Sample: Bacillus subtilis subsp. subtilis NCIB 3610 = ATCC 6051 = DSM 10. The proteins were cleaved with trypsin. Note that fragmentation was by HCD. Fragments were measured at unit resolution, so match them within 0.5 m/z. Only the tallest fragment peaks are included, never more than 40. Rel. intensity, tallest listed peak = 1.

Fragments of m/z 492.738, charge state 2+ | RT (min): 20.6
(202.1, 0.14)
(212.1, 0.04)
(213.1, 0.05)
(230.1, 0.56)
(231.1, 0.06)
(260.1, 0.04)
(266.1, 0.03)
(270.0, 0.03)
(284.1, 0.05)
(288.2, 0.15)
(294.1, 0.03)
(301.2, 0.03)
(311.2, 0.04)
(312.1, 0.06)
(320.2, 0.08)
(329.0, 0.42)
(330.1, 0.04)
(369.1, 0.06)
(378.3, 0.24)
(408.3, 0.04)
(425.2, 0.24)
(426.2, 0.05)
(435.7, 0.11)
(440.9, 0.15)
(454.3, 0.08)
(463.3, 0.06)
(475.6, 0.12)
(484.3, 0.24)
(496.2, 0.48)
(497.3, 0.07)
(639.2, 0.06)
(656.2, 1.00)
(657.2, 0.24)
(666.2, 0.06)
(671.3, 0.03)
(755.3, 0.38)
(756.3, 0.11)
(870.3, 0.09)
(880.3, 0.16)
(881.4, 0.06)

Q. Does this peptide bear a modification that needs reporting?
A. Yes, carbamidomethylation on C4.

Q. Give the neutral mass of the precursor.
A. (m/z − 1.00728) × 2 = 983.461 Da.

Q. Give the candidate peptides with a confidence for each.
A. NDVC(+57.02)AHIR
Confidence: 0.99

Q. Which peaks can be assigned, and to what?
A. a2 (202.1), b2-H2O (212.1), b2-NH3 (213.1), b2 (230.1), y2-H2O (270.0), y2 (288.2), a3 (301.2), b3-H2O (311.2), b3-NH3 (312.1), b3 (329.0), y6^2 (378.3), y3-NH3 (408.3), y3 (425.2), y3 iso1 (426.2), y7^2 (435.7), y4 (496.2), y4 iso1 (497.3), y5-NH3 (639.2), y5 (656.2), y5 iso1 (657.2), y6 (755.3), y6 iso1 (756.3), y7 (870.3)

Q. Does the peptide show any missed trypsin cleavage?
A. Zero missed sites.

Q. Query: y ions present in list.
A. y2, y3, y4, y5, y6 and y7.

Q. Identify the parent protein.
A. Triosephosphate isomerase (tpiA, P27876), residues 184 to 191.